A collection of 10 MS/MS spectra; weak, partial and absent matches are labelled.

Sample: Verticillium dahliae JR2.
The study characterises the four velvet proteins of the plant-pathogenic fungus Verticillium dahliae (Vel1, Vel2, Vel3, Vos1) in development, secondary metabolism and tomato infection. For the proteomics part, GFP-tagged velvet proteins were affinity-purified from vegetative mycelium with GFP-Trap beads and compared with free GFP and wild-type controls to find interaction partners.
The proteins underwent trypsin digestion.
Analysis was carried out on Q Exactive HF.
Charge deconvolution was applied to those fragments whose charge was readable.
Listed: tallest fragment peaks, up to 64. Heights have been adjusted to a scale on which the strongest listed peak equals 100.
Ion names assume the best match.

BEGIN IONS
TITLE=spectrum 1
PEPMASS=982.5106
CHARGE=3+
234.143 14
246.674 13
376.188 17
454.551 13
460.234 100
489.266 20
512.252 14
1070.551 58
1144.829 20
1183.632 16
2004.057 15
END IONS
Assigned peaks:
m/z 234.143: y2 +SK
m/z 460.234: y4 +PE
m/z 1070.551: y9
m/z 1183.632: y10 +L
m/z 489.266: b4
Putative peptide: IIFDILN[Deamidated]GEYADVPTVLPDWLVPESK selected as M+1 (60%); else something else (40%)

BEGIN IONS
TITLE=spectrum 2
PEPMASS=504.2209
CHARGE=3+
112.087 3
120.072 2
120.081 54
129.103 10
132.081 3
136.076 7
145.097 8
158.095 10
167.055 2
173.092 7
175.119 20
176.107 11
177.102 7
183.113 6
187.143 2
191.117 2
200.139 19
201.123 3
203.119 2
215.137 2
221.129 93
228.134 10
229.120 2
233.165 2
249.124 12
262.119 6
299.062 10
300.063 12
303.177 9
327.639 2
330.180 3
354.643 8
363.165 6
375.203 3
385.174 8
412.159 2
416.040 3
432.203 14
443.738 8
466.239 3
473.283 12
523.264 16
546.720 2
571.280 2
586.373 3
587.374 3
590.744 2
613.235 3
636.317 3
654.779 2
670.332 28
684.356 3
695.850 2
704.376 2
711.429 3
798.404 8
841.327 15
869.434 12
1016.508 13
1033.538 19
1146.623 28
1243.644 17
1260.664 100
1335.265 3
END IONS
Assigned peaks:
m/z 175.119: y1 +R
m/z 303.177: y3 +GA
m/z 466.239: y4 +Y
m/z 523.264: y5 +G
m/z 670.332: y6 +F
m/z 412.159: y7++ +D[Cation:Ca]
m/z 613.235: y11++
m/z 173.092: b2 +AT
m/z 841.327: b8
m/z 158.095: y1-NH3
m/z 546.720: y10-H2O++
m/z 145.097: a2
m/z 112.087: immonium R-NH3
m/z 120.081: immonium F
m/z 136.076: immonium Y
Putative peptide: ATLDISSDFGYGAR + a calcium ion in place of two protons (+37.947 Da) (site open) (90%)

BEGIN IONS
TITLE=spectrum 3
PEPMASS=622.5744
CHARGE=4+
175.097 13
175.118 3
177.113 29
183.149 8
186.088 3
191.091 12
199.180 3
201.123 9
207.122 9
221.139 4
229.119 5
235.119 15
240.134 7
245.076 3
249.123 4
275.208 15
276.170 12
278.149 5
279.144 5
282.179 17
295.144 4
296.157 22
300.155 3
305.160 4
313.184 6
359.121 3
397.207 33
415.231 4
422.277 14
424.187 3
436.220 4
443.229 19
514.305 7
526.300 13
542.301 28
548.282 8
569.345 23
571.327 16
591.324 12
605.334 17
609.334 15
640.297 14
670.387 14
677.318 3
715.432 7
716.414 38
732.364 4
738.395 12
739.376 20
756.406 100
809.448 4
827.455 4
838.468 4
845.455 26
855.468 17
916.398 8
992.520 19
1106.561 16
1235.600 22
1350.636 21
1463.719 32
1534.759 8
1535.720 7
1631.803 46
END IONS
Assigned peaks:
m/z 275.208: y2 +KK
m/z 422.277: y3 +F
m/z 569.345: y4 +F
m/z 716.414: y5 +F
m/z 845.455: y6 +E
m/z 992.520: y7 +F
m/z 1106.561: y8 +N
m/z 1235.600: y9 +E
m/z 1350.636: y10 +D
m/z 1463.719: y11 +L
m/z 732.364: y11++
m/z 1534.759: y12 +A
m/z 1631.803: y13 +P
m/z 186.088: b2 +GQ
m/z 609.334: b6
m/z 756.406: b7 +F
m/z 855.468: b8 +V
m/z 827.455: y6-H2O
m/z 591.324: b6-H2O
m/z 738.395: b7-H2O
m/z 739.376: b7-NH3
m/z 201.123: int. LD-CO
m/z 229.119: int. LD
m/z 245.076: int. DE
m/z 249.123: int. TF
m/z 276.170: int. FK
m/z 282.179: int. PAL
m/z 295.144: int. FF
m/z 300.155: int. ALD
m/z 359.121: int. DEN
m/z 397.207: int. PALD
m/z 415.231: int. FVPA
m/z 424.187: int. FEF
m/z 443.229: int. PPTF
m/z 542.301: int. PPTFV
m/z 640.297: int. PALDEN
Putative peptide: GQKPPTFVPALDENFEFFFKK selected as M+1 (99%)

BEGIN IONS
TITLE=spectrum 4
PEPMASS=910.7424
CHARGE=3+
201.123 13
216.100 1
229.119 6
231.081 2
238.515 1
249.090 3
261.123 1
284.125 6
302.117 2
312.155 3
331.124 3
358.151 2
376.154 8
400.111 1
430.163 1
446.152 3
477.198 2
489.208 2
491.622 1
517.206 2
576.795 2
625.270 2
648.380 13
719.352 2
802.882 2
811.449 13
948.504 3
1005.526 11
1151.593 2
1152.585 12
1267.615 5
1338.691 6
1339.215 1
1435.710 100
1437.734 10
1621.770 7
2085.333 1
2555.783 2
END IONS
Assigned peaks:
m/z 648.380: y6
m/z 811.449: y7 +Y
m/z 948.504: y8 +H
m/z 1005.526: y9 +G
m/z 1152.585: y10 +F
m/z 576.795: y10++
m/z 1267.615: y11 +D
m/z 1435.710: y13 +PA
m/z 1621.770: y14 +W
m/z 229.119: b2 +DL
m/z 376.154: b3 +M[Oxidation]
m/z 477.198: b4 +T
m/z 802.882: y14-NH3++
m/z 312.155: b3-CH4SO
m/z 201.123: a2
m/z 216.100: int. SQ
m/z 231.081: int. M[Oxidation]T-H2O
m/z 249.090: int. M[Oxidation]T
m/z 284.125: int. PAD
m/z 331.124: int. DSQ
m/z 358.151: int. GHY
m/z 446.152: int. DSQD
m/z 517.206: int. SQDW
m/z 625.270: int. PADFGH
Putative peptide: DLM[Oxidation]TDSQDWWPADFGHYGGLFVR selected as M+1 (99%)

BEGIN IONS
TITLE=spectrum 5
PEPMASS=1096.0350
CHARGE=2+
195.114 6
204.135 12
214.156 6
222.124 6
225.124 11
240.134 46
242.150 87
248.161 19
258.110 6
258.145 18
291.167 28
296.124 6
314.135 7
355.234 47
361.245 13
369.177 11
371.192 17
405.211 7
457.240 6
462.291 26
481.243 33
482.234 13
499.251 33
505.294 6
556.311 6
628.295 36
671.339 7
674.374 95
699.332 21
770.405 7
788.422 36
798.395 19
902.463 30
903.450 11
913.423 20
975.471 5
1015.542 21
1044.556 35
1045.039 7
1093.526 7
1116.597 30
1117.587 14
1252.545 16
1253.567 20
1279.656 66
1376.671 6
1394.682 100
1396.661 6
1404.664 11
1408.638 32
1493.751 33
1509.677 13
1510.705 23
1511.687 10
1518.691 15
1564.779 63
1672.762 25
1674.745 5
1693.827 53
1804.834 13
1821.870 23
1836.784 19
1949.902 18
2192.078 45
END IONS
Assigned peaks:
m/z 204.135: y2 +GK
m/z 291.167: y3 +S
m/z 505.294: y5 +TL
m/z 1252.545: y11
m/z 1408.638: y13 +GV
m/z 1509.677: y14 +T
m/z 1672.762: y15 +Y
m/z 242.150: b2 +IQ
m/z 355.234: b3 +I
m/z 225.124: b2-NH3
m/z 214.156: a2
Putative peptide: IQIYYTGVC[Carbamidomethyl]HTDAYTLSGK selected as M+1 (99%)

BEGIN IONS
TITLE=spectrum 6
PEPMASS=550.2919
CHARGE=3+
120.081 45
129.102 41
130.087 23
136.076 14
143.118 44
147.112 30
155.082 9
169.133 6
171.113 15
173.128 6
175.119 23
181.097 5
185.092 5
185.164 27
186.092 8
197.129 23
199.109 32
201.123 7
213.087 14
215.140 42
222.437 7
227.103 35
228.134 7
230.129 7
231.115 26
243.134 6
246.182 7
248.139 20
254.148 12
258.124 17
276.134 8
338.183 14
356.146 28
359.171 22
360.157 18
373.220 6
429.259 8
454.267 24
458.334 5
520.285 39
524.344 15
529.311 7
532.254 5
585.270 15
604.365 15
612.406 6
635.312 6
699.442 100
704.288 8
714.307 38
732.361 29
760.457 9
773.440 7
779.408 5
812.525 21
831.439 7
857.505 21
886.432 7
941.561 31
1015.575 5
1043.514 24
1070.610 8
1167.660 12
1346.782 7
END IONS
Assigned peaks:
m/z 175.119: y1 +R
m/z 373.220: y3 +PT
m/z 520.285: y4 +F
m/z 635.312: y5 +D
m/z 732.361: y6 +P
m/z 831.439: y7 +V
m/z 1043.514: y9 +PD
m/z 171.113: b2 +GL
m/z 143.118: a2
m/z 338.183: int. VTH
m/z 360.157: int. PDF
m/z 120.081: immonium F
Putative peptide: GLPVTHPDVPDFPTR selected as M+1 (99%)

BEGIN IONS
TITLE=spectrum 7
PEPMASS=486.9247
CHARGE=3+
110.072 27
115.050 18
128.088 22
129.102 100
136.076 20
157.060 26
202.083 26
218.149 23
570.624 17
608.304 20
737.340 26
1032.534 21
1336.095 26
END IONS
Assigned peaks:
m/z 218.149: y2 +AK
m/z 608.304: y5 +FNE
m/z 737.340: y6 +E
m/z 1032.534: y9 +PVV
m/z 202.083: b2 +SN
m/z 129.102: y1-H2O
Putative peptide: SNPKPVVEFNEAK (90%)

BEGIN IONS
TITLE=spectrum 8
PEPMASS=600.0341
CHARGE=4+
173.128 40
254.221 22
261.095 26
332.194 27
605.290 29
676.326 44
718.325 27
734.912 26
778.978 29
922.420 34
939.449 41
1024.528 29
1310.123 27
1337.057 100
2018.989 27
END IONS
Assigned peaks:
m/z 332.194: y3 +GQK
m/z 605.290: y6 +TGD
m/z 676.326: y7 +A
m/z 939.449: b8
m/z 718.325: b6-NH3
m/z 922.420: b8-NH3
Putative peptide: QHRPDTFGLATTN[Deamidated]GSHATGDGQK (60%); else something else (40%)

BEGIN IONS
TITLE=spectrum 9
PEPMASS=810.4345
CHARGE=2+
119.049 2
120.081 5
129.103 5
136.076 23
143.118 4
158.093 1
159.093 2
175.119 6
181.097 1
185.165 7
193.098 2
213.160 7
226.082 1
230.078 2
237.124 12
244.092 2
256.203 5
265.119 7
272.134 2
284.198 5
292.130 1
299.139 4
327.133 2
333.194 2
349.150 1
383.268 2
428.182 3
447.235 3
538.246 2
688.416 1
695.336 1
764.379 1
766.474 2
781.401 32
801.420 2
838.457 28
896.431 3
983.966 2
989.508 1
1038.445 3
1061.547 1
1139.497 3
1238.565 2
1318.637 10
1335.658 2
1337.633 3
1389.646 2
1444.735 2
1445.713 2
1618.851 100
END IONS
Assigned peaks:
m/z 175.119: y1 +R
m/z 781.401: y6
m/z 896.431: y7 +D
m/z 1335.658: y10 +PWR
m/z 213.160: b2 +VI
m/z 284.198: b3 +A
m/z 838.457: b7
m/z 1444.735: b12
m/z 158.093: y1-NH3
m/z 272.134: y2-NH3
m/z 764.379: y6-NH3
m/z 1318.637: y10-NH3
m/z 695.336: y11-NH3++
m/z 185.165: a2
m/z 256.203: a3
m/z 801.420: prec-NH3++
m/z 1618.851: prec
m/z 120.081: immonium F
m/z 159.093: immonium W
Putative peptide: VIAPWRDPTFFNR selected as M+1 (75%); else something else (25%)

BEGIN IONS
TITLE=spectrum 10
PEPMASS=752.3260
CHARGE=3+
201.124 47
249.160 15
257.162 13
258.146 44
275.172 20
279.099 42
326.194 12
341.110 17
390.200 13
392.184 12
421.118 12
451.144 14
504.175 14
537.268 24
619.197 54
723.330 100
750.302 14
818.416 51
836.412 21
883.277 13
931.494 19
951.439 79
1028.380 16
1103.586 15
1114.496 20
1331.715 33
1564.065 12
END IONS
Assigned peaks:
m/z 275.172: y2 +QK
m/z 390.200: y3 +D
m/z 537.268: y4 +F
m/z 723.330: y6 +GE
m/z 836.412: y7 +L
m/z 951.439: y8 +D
m/z 1114.496: y9 +Y
m/z 750.302: b7
m/z 1028.380: b9 +YD
m/z 257.162: y2-H2O
m/z 258.146: y2-NH3
m/z 818.416: y7-H2O
m/z 341.110: b4-H2O
m/z 504.175: b5-H2O
m/z 619.197: b6-H2O
m/z 279.099: int. YD
m/z 392.184: int. YDI
m/z 451.144: int. N[Deamidated]GYD
Putative peptide: EGN[Deamidated]GYDIYDLYDLGEFDQK (90%)